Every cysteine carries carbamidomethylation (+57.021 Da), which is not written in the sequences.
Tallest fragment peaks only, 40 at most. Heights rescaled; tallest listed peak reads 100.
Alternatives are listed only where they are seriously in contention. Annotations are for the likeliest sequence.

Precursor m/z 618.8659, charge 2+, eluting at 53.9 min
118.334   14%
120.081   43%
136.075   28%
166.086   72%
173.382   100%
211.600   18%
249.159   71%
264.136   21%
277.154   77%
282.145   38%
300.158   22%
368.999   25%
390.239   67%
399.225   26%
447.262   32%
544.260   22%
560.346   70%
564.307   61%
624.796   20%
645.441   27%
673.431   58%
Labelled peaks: 166.086 = y1, 564.307 = y5, 277.154 = b2, 390.239 = b3, 560.346 = b5, 673.431 = b6, 249.159 = a2, 282.145 = int. PTT-H2O, 300.158 = int. PTT, 399.225 = int. PTTV, 120.081 = imm F, 136.075 = imm Y
Call: YLLIGLPTTVF
How sure: almost certain
Next best: nothing close
Formula: C62H97N11O15; Precursor error: +0.6 ppm; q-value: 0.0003; Organism: Ferrimicrobium acidiphilum; Specificity: one end was not made by the enzyme; Residues whose order the peaks leave open: Y1-L2, I4-G5, P7-V10

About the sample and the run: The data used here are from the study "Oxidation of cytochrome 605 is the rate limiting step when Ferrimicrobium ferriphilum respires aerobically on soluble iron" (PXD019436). Material from Ferrimicrobium acidiphilum DSM 19497 was analysed. The sample: strain: DSM 19497; material: cells. Peptides were generated by digestion with trypsin. The instrument was Orbitrap Fusion, and the fragmentation method was HCD.